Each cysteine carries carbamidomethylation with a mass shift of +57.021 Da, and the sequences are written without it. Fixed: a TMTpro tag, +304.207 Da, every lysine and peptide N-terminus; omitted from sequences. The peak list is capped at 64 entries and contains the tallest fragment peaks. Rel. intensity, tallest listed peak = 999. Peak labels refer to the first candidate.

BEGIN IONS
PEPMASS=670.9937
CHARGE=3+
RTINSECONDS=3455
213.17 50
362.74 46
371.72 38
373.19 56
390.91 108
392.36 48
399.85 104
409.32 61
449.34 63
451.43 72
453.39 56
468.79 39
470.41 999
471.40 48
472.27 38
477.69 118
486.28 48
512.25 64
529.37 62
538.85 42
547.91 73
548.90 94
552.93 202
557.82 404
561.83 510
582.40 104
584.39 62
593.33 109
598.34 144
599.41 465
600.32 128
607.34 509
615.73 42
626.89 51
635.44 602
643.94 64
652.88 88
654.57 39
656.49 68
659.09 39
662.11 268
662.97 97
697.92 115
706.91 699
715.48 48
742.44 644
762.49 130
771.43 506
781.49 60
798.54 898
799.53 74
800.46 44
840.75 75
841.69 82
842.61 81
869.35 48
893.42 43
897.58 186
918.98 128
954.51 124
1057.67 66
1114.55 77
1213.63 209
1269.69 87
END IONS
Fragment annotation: 373.19 (y3 +VVR), 470.41 (y4 +P), 599.41 (y5 +E), 798.54 (y7 +QA), 399.85 (y7++), 897.58 (y8 +V), 449.34 (y8++), 1057.67 (y9 +C), 529.37 (y9++), 1269.69 (y11 +PD), 635.44 (y11++), 715.48 (y12++ +C), 392.36 (b1 +S), 582.40 (b2 +W[+3.9949]), 742.44 (b3 +C), 954.51 (b5 +PD), 1114.55 (b6 +C), 557.82 (b6++), 1213.63 (b7 +V), 607.34 (b7++), 706.91 (b9++ +QA), 771.43 (b10++ +E), 918.98 (b13++ +PVV), 453.39 (y4-NH3), 781.49 (y7-NH3), 390.91 (y7-H2O++), 598.34 (b7-H2O++), 697.92 (b9-H2O++), 762.49 (b10-H2O++), 471.40 (y4 iso1), 600.32 (y5 iso1), 799.53 (y7 iso1)
Leading candidate: SW[+3.9949]CPDCVQAEPVVR
Reliability: 90%
PTMs: oxidation to kynurenine on W2 | Formula: C79[13C]7H136N22[15N]2O27S2 | Theoretical neutral mass: 2009.9624 Da | Error: -1.5 ppm | Share of listed intensity explained: 74% | Cleavages seen: 10 of 13 | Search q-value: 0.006 | Measured neutral mass: 2009.959 Da | Residues the ladder does not order: P4-D5, Q8-A9

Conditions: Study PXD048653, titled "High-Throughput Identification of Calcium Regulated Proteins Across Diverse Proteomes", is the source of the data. The sample was taken from Homo sapiens. The sample: strain: HEK293T; material: cell lysate, soluble fraction after heating; treatment: thermal gradient 42-62 °C (PISA); fraction: 2. Proteolytic enzyme: trypsin. Instrument: Orbitrap Eclipse (fragmentation by CID). Fragments were measured at unit resolution, so match them within 0.5 m/z.